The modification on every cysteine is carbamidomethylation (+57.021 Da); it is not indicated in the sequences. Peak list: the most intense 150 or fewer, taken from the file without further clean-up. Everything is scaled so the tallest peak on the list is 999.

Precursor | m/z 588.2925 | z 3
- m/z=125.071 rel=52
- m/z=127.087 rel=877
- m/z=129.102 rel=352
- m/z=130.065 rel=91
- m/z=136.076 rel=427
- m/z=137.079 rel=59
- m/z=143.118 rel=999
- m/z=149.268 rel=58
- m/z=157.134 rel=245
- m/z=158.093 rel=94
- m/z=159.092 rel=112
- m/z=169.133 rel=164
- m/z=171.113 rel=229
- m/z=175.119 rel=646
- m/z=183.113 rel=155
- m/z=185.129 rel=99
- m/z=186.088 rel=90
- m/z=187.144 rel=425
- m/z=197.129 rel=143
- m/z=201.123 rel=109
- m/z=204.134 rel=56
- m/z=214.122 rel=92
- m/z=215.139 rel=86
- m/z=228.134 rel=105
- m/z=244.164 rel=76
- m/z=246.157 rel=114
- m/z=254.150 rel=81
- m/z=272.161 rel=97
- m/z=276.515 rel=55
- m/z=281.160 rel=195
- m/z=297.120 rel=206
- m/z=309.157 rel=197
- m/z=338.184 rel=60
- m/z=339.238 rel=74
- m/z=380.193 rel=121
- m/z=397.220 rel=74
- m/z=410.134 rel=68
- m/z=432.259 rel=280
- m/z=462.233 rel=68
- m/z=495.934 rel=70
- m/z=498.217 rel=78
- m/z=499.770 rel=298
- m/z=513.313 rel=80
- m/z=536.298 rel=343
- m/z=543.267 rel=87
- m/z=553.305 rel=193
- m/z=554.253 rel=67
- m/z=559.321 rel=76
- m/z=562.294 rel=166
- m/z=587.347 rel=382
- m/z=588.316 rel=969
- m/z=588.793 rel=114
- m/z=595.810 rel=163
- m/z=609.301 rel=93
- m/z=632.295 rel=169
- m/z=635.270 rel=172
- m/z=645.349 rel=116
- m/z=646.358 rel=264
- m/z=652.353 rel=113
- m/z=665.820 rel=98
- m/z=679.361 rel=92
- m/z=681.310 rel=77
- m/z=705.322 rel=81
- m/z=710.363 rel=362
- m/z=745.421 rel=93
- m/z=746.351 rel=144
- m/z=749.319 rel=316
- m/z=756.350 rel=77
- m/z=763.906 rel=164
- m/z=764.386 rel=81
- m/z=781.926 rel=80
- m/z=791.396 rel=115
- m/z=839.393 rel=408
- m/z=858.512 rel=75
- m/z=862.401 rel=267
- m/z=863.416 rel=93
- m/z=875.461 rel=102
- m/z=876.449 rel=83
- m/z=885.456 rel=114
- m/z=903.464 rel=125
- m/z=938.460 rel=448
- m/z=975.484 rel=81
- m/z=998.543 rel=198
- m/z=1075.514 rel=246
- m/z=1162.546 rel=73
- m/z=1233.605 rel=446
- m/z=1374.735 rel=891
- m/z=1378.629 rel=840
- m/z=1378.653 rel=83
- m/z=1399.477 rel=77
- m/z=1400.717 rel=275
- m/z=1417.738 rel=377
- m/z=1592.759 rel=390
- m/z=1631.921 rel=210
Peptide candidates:
* GITIN(+0.98)TSHVEYDSAVR (almost certain)
Theoretical neutral mass: 1761.8533 Da
Precursor error: +1.3 ppm
Backbone bonds with an ion: 10 of 15
Measured neutral mass: 1761.856 Da
Order not shown by the fragments: G1-I2, E10-D12, S13-V15
Ions assigned: imm(Y) 136.08; imm(Y) M+1 137.08; a2 143.12; y1-NH3 158.09; b2 171.11; y1 175.12; a3 244.16; b3-H2O 254.15; b3 272.16; y4 432.26; y11^2 632.30; y12-NH3^2 681.31; y13^2 746.35; y7 839.39; y8 938.46; y9 1075.51; y10 1162.55; y12 1378.63; y14 1592.76

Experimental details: The sample was obtained from Pseudomonas aeruginosa BWHPSA046. Sample conditions: strain: PAO1; material: total cell lysate; extract: streptavidin enrichment of desthiobiotin-clicked proteins. The enzyme used for digestion was trypsin. Measured on Q Exactive Plus. The peak lists were processed by MaxQuant, which moves fragments of known charge to their 1+ m/z.